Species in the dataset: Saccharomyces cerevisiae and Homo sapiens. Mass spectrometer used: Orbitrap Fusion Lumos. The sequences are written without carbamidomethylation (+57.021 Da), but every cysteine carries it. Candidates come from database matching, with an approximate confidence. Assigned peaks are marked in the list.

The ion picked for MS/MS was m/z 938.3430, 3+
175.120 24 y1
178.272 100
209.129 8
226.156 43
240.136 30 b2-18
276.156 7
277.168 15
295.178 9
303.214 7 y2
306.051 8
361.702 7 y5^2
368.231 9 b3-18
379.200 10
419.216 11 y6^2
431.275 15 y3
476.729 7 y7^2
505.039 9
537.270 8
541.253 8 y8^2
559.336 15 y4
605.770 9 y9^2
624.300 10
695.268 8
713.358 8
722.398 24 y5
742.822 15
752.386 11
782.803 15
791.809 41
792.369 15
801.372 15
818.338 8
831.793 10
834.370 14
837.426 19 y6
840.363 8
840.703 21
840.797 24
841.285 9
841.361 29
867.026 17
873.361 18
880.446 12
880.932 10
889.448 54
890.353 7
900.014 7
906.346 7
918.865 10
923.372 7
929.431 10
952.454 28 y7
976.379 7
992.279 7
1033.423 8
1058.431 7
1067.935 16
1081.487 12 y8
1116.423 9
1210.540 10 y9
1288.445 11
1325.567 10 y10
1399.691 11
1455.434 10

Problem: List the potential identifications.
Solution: {"EKKS[Phospho]LDS[Phospho]DES[Phospho]EDEEDDYQQKR": "secure"}

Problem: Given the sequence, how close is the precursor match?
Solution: The theoretical value, m/z 938.3419, yields a relative error of +1.2 ppm.